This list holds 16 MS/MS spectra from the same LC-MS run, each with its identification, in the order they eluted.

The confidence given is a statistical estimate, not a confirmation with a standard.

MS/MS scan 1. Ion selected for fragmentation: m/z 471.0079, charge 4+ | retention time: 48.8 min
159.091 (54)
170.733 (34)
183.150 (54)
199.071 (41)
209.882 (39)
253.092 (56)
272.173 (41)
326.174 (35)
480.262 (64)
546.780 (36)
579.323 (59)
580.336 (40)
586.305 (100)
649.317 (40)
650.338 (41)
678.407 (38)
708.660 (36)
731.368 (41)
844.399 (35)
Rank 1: HDVKVPLDSTGSELKQK
Match confidence: 90%
Modified residues: none | Precursor error: +1.1 ppm | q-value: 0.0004 | Source protein: Ubiquitin domain-containing protein UBFD1 (Ubfd1, Q78JW9)
Labelled peaks:
159.091 (54) "unassigned"
170.733 (34) "unassigned"
183.150 (54) "unassigned"
199.071 (41) "unassigned"
209.882 (39) "unassigned"
253.092 (56) "b2"
272.173 (41) "unassigned"
326.174 (35) "internal PLD"
480.262 (64) "b4"
546.780 (36) "b10(2+)"
579.323 (59) "b5"
580.336 (40) "unassigned"
586.305 (100) "unassigned"
649.317 (40) "unassigned"
650.338 (41) "unassigned"
678.407 (38) "unassigned"
708.660 (36) "unassigned"
731.368 (41) "b14-17(2+)"
844.399 (35) "unassigned"

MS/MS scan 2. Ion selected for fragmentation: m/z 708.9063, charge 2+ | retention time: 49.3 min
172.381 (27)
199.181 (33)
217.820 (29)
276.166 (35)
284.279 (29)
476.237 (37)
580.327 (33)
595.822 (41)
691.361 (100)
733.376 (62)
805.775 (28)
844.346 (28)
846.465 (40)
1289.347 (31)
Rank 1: ILTDKLKEAETR
Match confidence: 90%
Modified residues: none | Precursor error: -0.2 ppm | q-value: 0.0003
Labelled peaks:
172.381 (27) "unassigned"
199.181 (33) "a2"
217.820 (29) "unassigned"
276.166 (35) "y2"
284.279 (29) "unassigned"
476.237 (37) "y4"
580.327 (33) "unassigned"
595.822 (41) "y10(2+)"
691.361 (100) "unassigned"
733.376 (62) "y6"
805.775 (28) "unassigned"
844.346 (28) "unassigned"
846.465 (40) "y7"
1289.347 (31) "unassigned"

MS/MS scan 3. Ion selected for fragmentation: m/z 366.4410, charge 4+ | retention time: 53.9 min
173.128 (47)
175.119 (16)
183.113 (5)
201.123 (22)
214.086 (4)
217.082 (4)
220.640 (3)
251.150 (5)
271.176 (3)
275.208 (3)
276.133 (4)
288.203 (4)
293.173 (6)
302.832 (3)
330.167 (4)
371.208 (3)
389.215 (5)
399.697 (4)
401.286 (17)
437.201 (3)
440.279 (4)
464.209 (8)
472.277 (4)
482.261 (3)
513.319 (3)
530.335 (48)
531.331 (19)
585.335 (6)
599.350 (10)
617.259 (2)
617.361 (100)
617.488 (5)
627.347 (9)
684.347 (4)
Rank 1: QFLIYNEDHKR
Match confidence: 90%
Modified residues: none | Precursor error: -1.1 ppm | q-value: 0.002 | Source protein: Macrophage mannose receptor 1 (Mrc1, Q61830)
Labelled peaks:
173.128 (47) "unassigned"
175.119 (16) "y1"
183.113 (5) "unassigned"
201.123 (22) "unassigned"
214.086 (4) "unassigned"
217.082 (4) "unassigned"
220.640 (3) "y3(2+)"
251.150 (5) "unassigned"
271.176 (3) "unassigned"
275.208 (3) "unassigned"
276.133 (4) "b2"
288.203 (4) "unassigned"
293.173 (6) "unassigned"
302.832 (3) "unassigned"
330.167 (4) "unassigned"
371.208 (3) "b3-18"
389.215 (5) "b3"
399.697 (4) "y6(2+)"
401.286 (17) "unassigned"
437.201 (3) "unassigned"
440.279 (4) "y3"
464.209 (8) "unassigned"
472.277 (4) "unassigned"
482.261 (3) "unassigned"
513.319 (3) "unassigned"
530.335 (48) "unassigned"
531.331 (19) "unassigned"
585.335 (6) "unassigned"
599.350 (10) "unassigned"
617.259 (2) "unassigned"
617.361 (100) "unassigned"
617.488 (5) "unassigned"
627.347 (9) "unassigned"
684.347 (4) "y5"

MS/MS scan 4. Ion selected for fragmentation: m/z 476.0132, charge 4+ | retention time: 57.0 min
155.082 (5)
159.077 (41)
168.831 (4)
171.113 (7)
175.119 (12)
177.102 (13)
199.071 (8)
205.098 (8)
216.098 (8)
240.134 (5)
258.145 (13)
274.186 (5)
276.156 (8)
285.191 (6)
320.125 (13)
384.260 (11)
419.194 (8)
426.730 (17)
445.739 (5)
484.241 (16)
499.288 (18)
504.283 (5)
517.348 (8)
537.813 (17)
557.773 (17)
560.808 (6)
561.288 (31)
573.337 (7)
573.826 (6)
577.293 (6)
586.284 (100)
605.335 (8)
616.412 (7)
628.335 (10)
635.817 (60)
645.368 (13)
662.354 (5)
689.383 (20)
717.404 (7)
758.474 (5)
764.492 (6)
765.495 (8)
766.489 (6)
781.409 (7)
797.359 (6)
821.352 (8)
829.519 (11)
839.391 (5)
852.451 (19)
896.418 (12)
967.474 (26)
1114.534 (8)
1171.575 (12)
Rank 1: KGVVDEQASSAALKEQLK
Match confidence: 90%
Modified residues: none | Precursor error: -1.5 ppm | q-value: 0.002 | Source protein: Protein phosphatase 1 regulatory subunit 21 (Ppp1r21, Q3TDD9)
Labelled peaks:
155.082 (5) "unassigned"
159.077 (41) "unassigned"
168.831 (4) "unassigned"
171.113 (7) "unassigned"
175.119 (12) "unassigned"
177.102 (13) "unassigned"
199.071 (8) "unassigned"
205.098 (8) "unassigned"
216.098 (8) "unassigned"
240.134 (5) "unassigned"
258.145 (13) "unassigned"
274.186 (5) "unassigned"
276.156 (8) "unassigned"
285.191 (6) "b3"
320.125 (13) "unassigned"
384.260 (11) "b4"
419.194 (8) "unassigned"
426.730 (17) "unassigned"
445.739 (5) "unassigned"
484.241 (16) "unassigned"
499.288 (18) "b5"
504.283 (5) "unassigned"
517.348 (8) "unassigned"
537.813 (17) "y10(2+)"
557.773 (17) "unassigned"
560.808 (6) "unassigned"
561.288 (31) "unassigned"
573.337 (7) "y11(2+)"
573.826 (6) "unassigned"
577.293 (6) "unassigned"
586.284 (100) "unassigned"
605.335 (8) "unassigned"
616.412 (7) "unassigned"
628.335 (10) "b6"
635.817 (60) "unassigned"
645.368 (13) "unassigned"
662.354 (5) "unassigned"
689.383 (20) "unassigned"
717.404 (7) "unassigned"
758.474 (5) "y6"
764.492 (6) "unassigned"
765.495 (8) "unassigned"
766.489 (6) "unassigned"
781.409 (7) "unassigned"
797.359 (6) "unassigned"
821.352 (8) "unassigned"
829.519 (11) "y7"
839.391 (5) "unassigned"
852.451 (19) "unassigned"
896.418 (12) "unassigned"
967.474 (26) "unassigned"
1114.534 (8) "unassigned"
1171.575 (12) "unassigned"
Another precursor seems to contribute: SAVGFDYKGEVEK (3+, m/z 476.90): b2 159.08, b3 258.15, y2 276.16, y5 561.29, y6 689.38, y7 852.45, y8 967.47

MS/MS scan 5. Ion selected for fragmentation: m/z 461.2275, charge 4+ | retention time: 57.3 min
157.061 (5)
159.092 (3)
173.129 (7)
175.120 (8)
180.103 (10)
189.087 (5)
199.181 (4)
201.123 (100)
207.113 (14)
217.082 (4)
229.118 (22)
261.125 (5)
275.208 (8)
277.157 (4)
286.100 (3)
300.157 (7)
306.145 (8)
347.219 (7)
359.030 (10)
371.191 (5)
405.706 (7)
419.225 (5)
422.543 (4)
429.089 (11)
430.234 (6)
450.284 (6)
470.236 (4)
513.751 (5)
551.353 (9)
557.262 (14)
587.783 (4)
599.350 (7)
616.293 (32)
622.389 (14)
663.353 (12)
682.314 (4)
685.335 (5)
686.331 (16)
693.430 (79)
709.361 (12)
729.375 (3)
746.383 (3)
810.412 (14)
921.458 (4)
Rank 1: KSLGDDISSETSGDFRK
Match confidence: 90%
Modified residues: none | Precursor error: +0.3 ppm | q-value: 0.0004 | Source protein: Annexin A3 (Anxa3, O35639)
Labelled peaks:
157.061 (5) "unassigned"
159.092 (3) "unassigned"
173.129 (7) "unassigned"
175.120 (8) "unassigned"
180.103 (10) "unassigned"
189.087 (5) "unassigned"
199.181 (4) "unassigned"
201.123 (100) "unassigned"
207.113 (14) "unassigned"
217.082 (4) "unassigned"
229.118 (22) "unassigned"
261.125 (5) "unassigned"
275.208 (8) "unassigned"
277.157 (4) "unassigned"
286.100 (3) "unassigned"
300.157 (7) "unassigned"
306.145 (8) "unassigned"
347.219 (7) "unassigned"
359.030 (10) "unassigned"
371.191 (5) "unassigned"
405.706 (7) "y7(2+)"
419.225 (5) "unassigned"
422.543 (4) "unassigned"
429.089 (11) "unassigned"
430.234 (6) "unassigned"
450.284 (6) "y3"
470.236 (4) "y8(2+)"
513.751 (5) "y9(2+)"
551.353 (9) "unassigned"
557.262 (14) "y10(2+)"
587.783 (4) "unassigned"
599.350 (7) "unassigned"
616.293 (32) "b6"
622.389 (14) "unassigned"
663.353 (12) "unassigned"
682.314 (4) "unassigned"
685.335 (5) "unassigned"
686.331 (16) "unassigned"
693.430 (79) "unassigned"
709.361 (12) "y6"
729.375 (3) "b7"
746.383 (3) "unassigned"
810.412 (14) "y7"
921.458 (4) "y8-18"
Another precursor seems to contribute: DIAAYIKK (2+, m/z 461.27): b2 229.12, y2 275.21, b3 300.16, b4 371.19, y4 551.35, y5 622.39, y6 693.43

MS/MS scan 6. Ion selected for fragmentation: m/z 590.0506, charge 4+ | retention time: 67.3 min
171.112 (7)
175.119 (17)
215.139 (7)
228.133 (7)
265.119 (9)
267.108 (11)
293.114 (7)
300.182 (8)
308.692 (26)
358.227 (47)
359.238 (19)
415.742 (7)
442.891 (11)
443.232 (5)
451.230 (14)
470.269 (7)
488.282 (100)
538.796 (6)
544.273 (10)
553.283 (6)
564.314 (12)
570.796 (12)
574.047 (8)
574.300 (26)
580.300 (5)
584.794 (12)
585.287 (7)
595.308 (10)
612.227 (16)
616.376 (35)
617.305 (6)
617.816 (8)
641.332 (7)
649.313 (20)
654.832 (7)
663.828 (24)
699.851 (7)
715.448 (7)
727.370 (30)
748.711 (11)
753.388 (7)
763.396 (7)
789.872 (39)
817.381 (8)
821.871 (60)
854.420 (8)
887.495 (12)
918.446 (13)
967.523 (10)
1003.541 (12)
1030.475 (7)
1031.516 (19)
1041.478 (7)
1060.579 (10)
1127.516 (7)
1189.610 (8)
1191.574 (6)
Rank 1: LGLM(ox)RDDTLHETEDVKEAIR
Match confidence: 99%
Modified residues: oxidation on M4 | Precursor error: +1.7 ppm | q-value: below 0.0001 | Source protein: Cytochrome b-c1 complex subunit 7 (Uqcrb, Q9D855)
Labelled peaks:
171.112 (7) "b2"
175.119 (17) "y1"
215.139 (7) "internal TL"
228.133 (7) "unassigned"
265.119 (9) "unassigned"
267.108 (11) "internal HE"
293.114 (7) "unassigned"
300.182 (8) "y5-17(2+)"
308.692 (26) "y5(2+)"
358.227 (47) "y6(2+)"
359.238 (19) "y3"
415.742 (7) "y7(2+)"
442.891 (11) "y11(3+)"
443.232 (5) "unassigned"
451.230 (14) "unassigned"
470.269 (7) "y4-18"
488.282 (100) "y4"
538.796 (6) "unassigned"
544.273 (10) "unassigned"
553.283 (6) "unassigned"
564.314 (12) "unassigned"
570.796 (12) "unassigned"
574.047 (8) "precursor-64(4+)"
574.300 (26) "unassigned"
580.300 (5) "unassigned"
584.794 (12) "b10(2+)"
585.287 (7) "unassigned"
595.308 (10) "y10(2+)"
612.227 (16) "unassigned"
616.376 (35) "y5"
617.305 (6) "unassigned"
617.816 (8) "unassigned"
641.332 (7) "unassigned"
649.313 (20) "b11(2+)"
654.832 (7) "y11-18(2+)"
663.828 (24) "y11(2+)"
699.851 (7) "b12(2+)"
715.448 (7) "y6"
727.370 (30) "unassigned"
748.711 (11) "y19(3+)"
753.388 (7) "b7-64"
763.396 (7) "unassigned"
789.872 (39) "unassigned"
817.381 (8) "b7"
821.871 (60) "b14(2+)"
854.420 (8) "unassigned"
887.495 (12) "unassigned"
918.446 (13) "b8"
967.523 (10) "b9-64"
1003.541 (12) "unassigned"
1030.475 (7) "unassigned"
1031.516 (19) "b9"
1041.478 (7) "unassigned"
1060.579 (10) "y9"
1127.516 (7) "unassigned"
1189.610 (8) "y10"
1191.574 (6) "unassigned"
Another precursor seems to contribute: KTEQGPPSSEYIFER (3+, m/z 589.96): y3 451.23, b5 544.27, y4 564.31, b10 1041.48

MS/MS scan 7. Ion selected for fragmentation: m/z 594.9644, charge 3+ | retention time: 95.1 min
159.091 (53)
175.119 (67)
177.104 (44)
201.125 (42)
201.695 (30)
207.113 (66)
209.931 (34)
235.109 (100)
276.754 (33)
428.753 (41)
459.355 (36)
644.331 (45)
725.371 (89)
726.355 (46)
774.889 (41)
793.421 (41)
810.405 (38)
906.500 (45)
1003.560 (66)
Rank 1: YAVYWDELPSEVRR
Match confidence: 90%
Modified residues: none | Precursor error: -1.3 ppm | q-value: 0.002 | Source protein: Triacylglycerol hydrolase DDHD2 (Ddhd2, Q80Y98)
Labelled peaks:
159.091 (53) "W immonium"
175.119 (67) "y1"
177.104 (44) "unassigned"
201.125 (42) "unassigned"
201.695 (30) "unassigned"
207.113 (66) "a2"
209.931 (34) "unassigned"
235.109 (100) "b2"
276.754 (33) "unassigned"
428.753 (41) "y7(2+)"
459.355 (36) "unassigned"
644.331 (45) "unassigned"
725.371 (89) "y11(2+)"
726.355 (46) "unassigned"
774.889 (41) "y12(2+)"
793.421 (41) "unassigned"
810.405 (38) "y13(2+)"
906.500 (45) "unassigned"
1003.560 (66) "unassigned"

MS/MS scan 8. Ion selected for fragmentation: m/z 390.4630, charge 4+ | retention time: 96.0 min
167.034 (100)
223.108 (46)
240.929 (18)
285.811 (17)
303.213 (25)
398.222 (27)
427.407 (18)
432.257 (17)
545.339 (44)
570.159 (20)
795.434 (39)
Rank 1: YMKDLISYLEKR
Match confidence: 90%
Modified residues: none | Precursor error: +0.3 ppm | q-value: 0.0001 | Source protein: Rho GTPase-activating protein 45 (Arhgap45, Q3TBD2)
Labelled peaks:
167.034 (100) "unassigned"
223.108 (46) "unassigned"
240.929 (18) "unassigned"
285.811 (17) "unassigned"
303.213 (25) "y2"
398.222 (27) "y6(2+)"
427.407 (18) "unassigned"
432.257 (17) "y3"
545.339 (44) "y4"
570.159 (20) "unassigned"
795.434 (39) "y6"

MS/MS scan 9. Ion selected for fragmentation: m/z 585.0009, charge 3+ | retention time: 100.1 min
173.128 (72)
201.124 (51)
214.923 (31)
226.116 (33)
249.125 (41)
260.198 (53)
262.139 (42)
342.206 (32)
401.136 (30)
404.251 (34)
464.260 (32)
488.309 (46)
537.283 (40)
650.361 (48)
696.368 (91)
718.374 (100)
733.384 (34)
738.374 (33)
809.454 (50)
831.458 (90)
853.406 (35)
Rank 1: DLKPQNLLINAEGSIK
Match confidence: 90%
Modified residues: none | Precursor error: +1.6 ppm | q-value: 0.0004 | Source protein: Cyclin-dependent kinase 2 (Cdk2, P97377)
Labelled peaks:
173.128 (72) "unassigned"
201.124 (51) "a2"
214.923 (31) "unassigned"
226.116 (33) "unassigned"
249.125 (41) "unassigned"
260.198 (53) "y2"
262.139 (42) "unassigned"
342.206 (32) "unassigned"
401.136 (30) "unassigned"
404.251 (34) "y4"
464.260 (32) "y9-17(2+)"
488.309 (46) "unassigned"
537.283 (40) "unassigned"
650.361 (48) "y12(2+)"
696.368 (91) "b6"
718.374 (100) "y7"
733.384 (34) "unassigned"
738.374 (33) "unassigned"
809.454 (50) "b7"
831.458 (90) "y8"
853.406 (35) "unassigned"

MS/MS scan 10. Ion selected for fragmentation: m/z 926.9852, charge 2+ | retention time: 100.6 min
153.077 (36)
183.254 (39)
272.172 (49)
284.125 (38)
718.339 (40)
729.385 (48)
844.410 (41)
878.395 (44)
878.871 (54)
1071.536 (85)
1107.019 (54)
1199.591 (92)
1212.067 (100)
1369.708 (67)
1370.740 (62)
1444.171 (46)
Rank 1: LELQGIQGAVDHAAAFGR
Match confidence: 90%
Modified residues: none | Precursor error: -1.8 ppm | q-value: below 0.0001 | Source protein: Glyoxalase domain-containing protein 4 (Glod4, Q9CPV4)
Labelled peaks:
153.077 (36) "unassigned"
183.254 (39) "unassigned"
272.172 (49) "unassigned"
284.125 (38) "unassigned"
718.339 (40) "unassigned"
729.385 (48) "y7"
844.410 (41) "y8"
878.395 (44) "unassigned"
878.871 (54) "unassigned"
1071.536 (85) "y11"
1107.019 (54) "unassigned"
1199.591 (92) "y12"
1212.067 (100) "unassigned"
1369.708 (67) "y14"
1370.740 (62) "unassigned"
1444.171 (46) "unassigned"

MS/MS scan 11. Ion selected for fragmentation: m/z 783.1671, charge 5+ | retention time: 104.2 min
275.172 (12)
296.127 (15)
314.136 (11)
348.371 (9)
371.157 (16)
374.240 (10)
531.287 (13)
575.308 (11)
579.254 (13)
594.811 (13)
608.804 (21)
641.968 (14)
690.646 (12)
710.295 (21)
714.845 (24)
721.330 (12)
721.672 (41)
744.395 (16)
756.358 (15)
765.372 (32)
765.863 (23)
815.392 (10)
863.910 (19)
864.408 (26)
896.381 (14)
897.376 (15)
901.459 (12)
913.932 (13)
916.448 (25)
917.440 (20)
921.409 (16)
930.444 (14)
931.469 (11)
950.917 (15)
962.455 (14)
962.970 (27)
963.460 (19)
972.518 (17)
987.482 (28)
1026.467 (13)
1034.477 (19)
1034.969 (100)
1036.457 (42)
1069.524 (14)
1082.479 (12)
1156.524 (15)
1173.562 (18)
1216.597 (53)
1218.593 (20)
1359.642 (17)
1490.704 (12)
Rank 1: KAVEFHEDLFPDTAGSVPASDAHMWWAGDNQQVQK
Match confidence: 90%
Modified residues: none | Precursor error: -0.5 ppm | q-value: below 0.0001 | Source protein: Coronin-7 (Coro7, Q9D2V7)
Labelled peaks:
275.172 (12) "y2"
296.127 (15) "unassigned"
314.136 (11) "internal PDT"
348.371 (9) "unassigned"
371.157 (16) "internal PASD"
374.240 (10) "y3"
531.287 (13) "unassigned"
575.308 (11) "unassigned"
579.254 (13) "internal PASDAH"
594.811 (13) "unassigned"
608.804 (21) "b10(2+)"
641.968 (14) "unassigned"
690.646 (12) "unassigned"
710.295 (21) "unassigned"
714.845 (24) "b12(2+)"
721.330 (12) "unassigned"
721.672 (41) "unassigned"
744.395 (16) "y6"
756.358 (15) "b13-18(2+)"
765.372 (32) "b13(2+)"
765.863 (23) "unassigned"
815.392 (10) "unassigned"
863.910 (19) "b16-18(2+)"
864.408 (26) "b16-17(2+)"
896.381 (14) "unassigned"
897.376 (15) "unassigned"
901.459 (12) "unassigned"
913.932 (13) "b17-17(2+)"
916.448 (25) "y8"
917.440 (20) "unassigned"
921.409 (16) "unassigned"
930.444 (14) "unassigned"
931.469 (11) "unassigned"
950.917 (15) "y16(2+)"
962.455 (14) "b18-17(2+)"
962.970 (27) "unassigned"
963.460 (19) "unassigned"
972.518 (17) "unassigned"
987.482 (28) "y9"
1026.467 (13) "y18-17(2+)"
1034.477 (19) "unassigned"
1034.969 (100) "y18(2+)"
1036.457 (42) "unassigned"
1069.524 (14) "b9"
1082.479 (12) "unassigned"
1156.524 (15) "y21(2+)"
1173.562 (18) "y10"
1216.597 (53) "b10"
1218.593 (20) "unassigned"
1359.642 (17) "y11"
1490.704 (12) "y12"

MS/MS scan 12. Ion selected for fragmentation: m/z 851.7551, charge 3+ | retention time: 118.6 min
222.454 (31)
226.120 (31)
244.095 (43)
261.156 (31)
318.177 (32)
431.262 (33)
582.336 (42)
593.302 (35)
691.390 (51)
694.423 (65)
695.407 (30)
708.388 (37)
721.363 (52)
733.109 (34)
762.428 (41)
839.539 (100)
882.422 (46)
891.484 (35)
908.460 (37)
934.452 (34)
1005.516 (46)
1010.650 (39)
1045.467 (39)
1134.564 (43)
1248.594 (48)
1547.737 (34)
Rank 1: QMFLATWKDIANENEAQFQIR
Match confidence: 90%
Modified residues: none | Precursor error: -1.8 ppm | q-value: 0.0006 | Source protein: AP-1 complex subunit beta-1 (Ap1b1, O35643)
Labelled peaks:
222.454 (31) "unassigned"
226.120 (31) "unassigned"
244.095 (43) "unassigned"
261.156 (31) "unassigned"
318.177 (32) "unassigned"
431.262 (33) "unassigned"
582.336 (42) "unassigned"
593.302 (35) "unassigned"
691.390 (51) "y5"
694.423 (65) "unassigned"
695.407 (30) "unassigned"
708.388 (37) "unassigned"
721.363 (52) "unassigned"
733.109 (34) "unassigned"
762.428 (41) "y6"
839.539 (100) "unassigned"
882.422 (46) "unassigned"
891.484 (35) "y7"
908.460 (37) "unassigned"
934.452 (34) "unassigned"
1005.516 (46) "y8"
1010.650 (39) "unassigned"
1045.467 (39) "unassigned"
1134.564 (43) "y9"
1248.594 (48) "y10"
1547.737 (34) "y13"

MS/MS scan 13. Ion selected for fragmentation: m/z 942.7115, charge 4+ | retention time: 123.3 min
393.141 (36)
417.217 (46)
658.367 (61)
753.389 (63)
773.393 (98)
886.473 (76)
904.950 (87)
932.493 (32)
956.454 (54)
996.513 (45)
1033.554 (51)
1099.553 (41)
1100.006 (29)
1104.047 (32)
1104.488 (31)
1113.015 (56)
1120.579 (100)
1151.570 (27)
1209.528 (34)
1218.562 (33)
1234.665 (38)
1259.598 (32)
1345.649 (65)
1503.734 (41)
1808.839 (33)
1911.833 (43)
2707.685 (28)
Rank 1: EIWHYQYLSWPDHGVPSEPGGVLSFLDQINQR
Match confidence: 90%
Modified residues: none | Precursor error: +0.0 ppm | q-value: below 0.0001 | Source protein: Tyrosine-protein phosphatase non-receptor type 6 (Ptpn6, P29351)
Labelled peaks:
393.141 (36) "unassigned"
417.217 (46) "y3"
658.367 (61) "y5"
753.389 (63) "unassigned"
773.393 (98) "y6"
886.473 (76) "y7"
904.950 (87) "unassigned"
932.493 (32) "unassigned"
956.454 (54) "b15(2+)"
996.513 (45) "unassigned"
1033.554 (51) "y8"
1099.553 (41) "unassigned"
1100.006 (29) "unassigned"
1104.047 (32) "unassigned"
1104.488 (31) "b18-17(2+)"
1113.015 (56) "b18(2+)"
1120.579 (100) "y9"
1151.570 (27) "unassigned"
1209.528 (34) "unassigned"
1218.562 (33) "b21(2+)"
1234.665 (38) "unassigned"
1259.598 (32) "b22-17(2+)"
1345.649 (65) "unassigned"
1503.734 (41) "b11"
1808.839 (33) "unassigned"
1911.833 (43) "unassigned"
2707.685 (28) "unassigned"

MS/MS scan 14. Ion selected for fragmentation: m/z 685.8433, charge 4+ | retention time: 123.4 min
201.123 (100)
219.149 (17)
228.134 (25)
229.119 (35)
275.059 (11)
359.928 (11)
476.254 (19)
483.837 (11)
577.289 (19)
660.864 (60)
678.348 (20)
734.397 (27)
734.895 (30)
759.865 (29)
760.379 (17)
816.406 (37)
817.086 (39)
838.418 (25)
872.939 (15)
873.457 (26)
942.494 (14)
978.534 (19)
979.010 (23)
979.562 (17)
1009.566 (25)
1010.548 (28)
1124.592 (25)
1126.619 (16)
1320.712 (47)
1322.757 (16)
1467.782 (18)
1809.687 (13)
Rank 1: DLTDYLM(ox)KILTERGYSFTTTAER
Match confidence: 90%
Modified residues: oxidation on M7 | Precursor error: +0.6 ppm | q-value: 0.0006
Labelled peaks:
201.123 (100) "a2"
219.149 (17) "unassigned"
228.134 (25) "unassigned"
229.119 (35) "b2"
275.059 (11) "unassigned"
359.928 (11) "unassigned"
476.254 (19) "y4"
483.837 (11) "unassigned"
577.289 (19) "y5"
660.864 (60) "unassigned"
678.348 (20) "y6"
734.397 (27) "unassigned"
734.895 (30) "unassigned"
759.865 (29) "y13(2+)"
760.379 (17) "unassigned"
816.406 (37) "y14(2+)"
817.086 (39) "unassigned"
838.418 (25) "unassigned"
872.939 (15) "y15(2+)"
873.457 (26) "unassigned"
942.494 (14) "unassigned"
978.534 (19) "unassigned"
979.010 (23) "unassigned"
979.562 (17) "unassigned"
1009.566 (25) "unassigned"
1010.548 (28) "unassigned"
1124.592 (25) "unassigned"
1126.619 (16) "unassigned"
1320.712 (47) "unassigned"
1322.757 (16) "unassigned"
1467.782 (18) "unassigned"
1809.687 (13) "unassigned"

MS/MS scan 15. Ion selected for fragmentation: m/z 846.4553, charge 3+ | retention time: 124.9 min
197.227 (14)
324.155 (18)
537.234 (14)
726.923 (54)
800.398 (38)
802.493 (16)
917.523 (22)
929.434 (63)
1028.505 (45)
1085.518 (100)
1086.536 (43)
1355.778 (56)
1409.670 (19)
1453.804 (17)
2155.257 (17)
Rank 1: ATGRDEGLEVGPPEVLDTLSQLLK
Match confidence: 90%
Modified residues: none | Precursor error: +2.2 ppm | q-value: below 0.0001 | Source protein: Unconventional myosin-IXb (Myo9b, Q9QY06)
Labelled peaks:
197.227 (14) "unassigned"
324.155 (18) "internal PPE"
537.234 (14) "unassigned"
726.923 (54) "y13(2+)"
800.398 (38) "b8"
802.493 (16) "y7"
917.523 (22) "y8"
929.434 (63) "b9"
1028.505 (45) "b10"
1085.518 (100) "b11"
1086.536 (43) "unassigned"
1355.778 (56) "y12"
1409.670 (19) "unassigned"
1453.804 (17) "unassigned"
2155.257 (17) "unassigned"

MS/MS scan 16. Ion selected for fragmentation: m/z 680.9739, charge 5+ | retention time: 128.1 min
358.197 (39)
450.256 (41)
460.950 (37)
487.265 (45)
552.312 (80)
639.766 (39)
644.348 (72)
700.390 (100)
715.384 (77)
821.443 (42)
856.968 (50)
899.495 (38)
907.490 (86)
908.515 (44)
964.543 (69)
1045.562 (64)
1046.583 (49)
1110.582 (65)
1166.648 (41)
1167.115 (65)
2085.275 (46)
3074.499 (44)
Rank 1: VGAGAPVYLAAVLEYLTAEILELAGNAARDNKK
Match confidence: 90%
Modified residues: none | Precursor error: -2.1 ppm | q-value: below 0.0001
Labelled peaks:
358.197 (39) "unassigned"
450.256 (41) "unassigned"
460.950 (37) "unassigned"
487.265 (45) "y9(2+)"
552.312 (80) "b7"
639.766 (39) "unassigned"
644.348 (72) "unassigned"
700.390 (100) "y13(2+)"
715.384 (77) "b8"
821.443 (42) "y15(2+)"
856.968 (50) "y16(2+)"
899.495 (38) "b10"
907.490 (86) "y17(2+)"
908.515 (44) "unassigned"
964.543 (69) "unassigned"
1045.562 (64) "y19(2+)"
1046.583 (49) "unassigned"
1110.582 (65) "unassigned"
1166.648 (41) "y21(2+)"
1167.115 (65) "unassigned"
2085.275 (46) "unassigned"
3074.499 (44) "unassigned"

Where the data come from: The sample was sourced from Mus musculus. The protease used was trypsin. Fragmentation by HCD; spectra measured on Orbitrap Exploris 480.